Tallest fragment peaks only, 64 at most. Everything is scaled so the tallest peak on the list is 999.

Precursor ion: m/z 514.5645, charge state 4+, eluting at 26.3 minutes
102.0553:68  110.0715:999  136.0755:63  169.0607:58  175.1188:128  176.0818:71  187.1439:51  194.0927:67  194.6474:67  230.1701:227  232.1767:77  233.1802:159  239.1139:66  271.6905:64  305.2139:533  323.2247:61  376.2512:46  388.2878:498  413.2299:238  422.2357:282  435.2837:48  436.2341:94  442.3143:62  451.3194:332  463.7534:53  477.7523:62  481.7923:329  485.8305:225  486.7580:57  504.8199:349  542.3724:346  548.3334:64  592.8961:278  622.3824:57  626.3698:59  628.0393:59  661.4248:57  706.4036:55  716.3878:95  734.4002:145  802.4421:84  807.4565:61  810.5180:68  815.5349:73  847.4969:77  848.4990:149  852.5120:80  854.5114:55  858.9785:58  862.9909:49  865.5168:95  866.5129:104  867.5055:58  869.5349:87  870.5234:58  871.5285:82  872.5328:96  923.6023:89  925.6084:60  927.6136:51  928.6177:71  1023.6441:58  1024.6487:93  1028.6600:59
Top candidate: EGDK[TMTpro]HTLSK[TMTpro]K[TMTpro] (high)
Formula: C72[13C]21H158N18[15N]6O26; Calculated monoisotopic mass: 2054.2306 Da; Matched intensity: 41%; Bond coverage: 6 of 9; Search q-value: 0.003; Taxon: Homo sapiens
Ions assigned: 102.0553 = a1, 110.0715 = imm. H, 169.0607 = b2-H2O, 305.2139 = tag ion, 436.2341 = b5²⁺, 442.3143 = y2²⁺, 451.3194 = y1, 477.7523 = b6-H2O²⁺, 485.8305 = y3²⁺, 486.7580 = b6²⁺, 542.3724 = y4²⁺, 592.8961 = y5²⁺, 661.4248 = y6²⁺, 706.4036 = a4, 716.3878 = b4-H2O, 734.4002 = b4

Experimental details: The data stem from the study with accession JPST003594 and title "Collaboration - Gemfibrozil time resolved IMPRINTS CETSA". The sample was prepared from Homo sapiens. Sample details: strain: PC3; fraction: 12. Proteolysis: trypsin. These are HCD spectra acquired on Q Exactive.